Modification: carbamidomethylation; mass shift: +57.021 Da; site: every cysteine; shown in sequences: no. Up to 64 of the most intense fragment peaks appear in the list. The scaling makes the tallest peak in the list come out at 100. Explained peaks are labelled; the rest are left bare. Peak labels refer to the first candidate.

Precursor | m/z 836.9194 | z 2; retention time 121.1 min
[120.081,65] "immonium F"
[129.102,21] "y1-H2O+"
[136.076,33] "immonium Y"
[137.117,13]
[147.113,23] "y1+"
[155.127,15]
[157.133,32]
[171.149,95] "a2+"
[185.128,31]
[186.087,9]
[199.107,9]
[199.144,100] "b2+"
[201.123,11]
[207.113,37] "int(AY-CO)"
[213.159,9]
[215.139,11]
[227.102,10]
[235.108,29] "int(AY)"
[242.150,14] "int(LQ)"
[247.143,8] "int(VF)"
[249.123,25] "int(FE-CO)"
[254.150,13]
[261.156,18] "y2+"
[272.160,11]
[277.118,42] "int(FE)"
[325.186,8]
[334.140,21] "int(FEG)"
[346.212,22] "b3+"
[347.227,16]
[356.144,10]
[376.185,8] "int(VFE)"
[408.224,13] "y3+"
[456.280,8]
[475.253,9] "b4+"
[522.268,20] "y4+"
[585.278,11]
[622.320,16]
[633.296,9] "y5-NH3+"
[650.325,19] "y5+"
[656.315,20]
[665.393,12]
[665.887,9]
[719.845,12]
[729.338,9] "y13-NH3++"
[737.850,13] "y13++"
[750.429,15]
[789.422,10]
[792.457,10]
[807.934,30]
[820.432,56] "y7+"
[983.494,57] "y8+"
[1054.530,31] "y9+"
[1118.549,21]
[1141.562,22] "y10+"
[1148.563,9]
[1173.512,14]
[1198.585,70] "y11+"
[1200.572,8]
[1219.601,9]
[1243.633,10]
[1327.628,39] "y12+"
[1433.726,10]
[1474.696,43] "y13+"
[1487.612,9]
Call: VVFEGSAYGLQNFNK
Certainty: 99%
Formula: C77H113N19O23
Theoretical neutral mass: 1671.8257 Da
Explained intensity: 68%
Bond coverage: 12 of 14
Protein match: Transient receptor potential cation channel subfamily A member 1 (TRPA1, O75762)
Residues: 38-52
Protein's organism: Homo sapiens
Observed mass: 1671.824 Da

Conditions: Source organism: Homo sapiens. Sample details: material: cells; strain: 143B.TK- and its rho0 derivative (mixed); method: SILAC labelling, Q Exactive; silac mix: rho0 cells versus parental 143B.TK- cells. The digesting enzyme was trypsin. The experiment used HCD for fragmentation.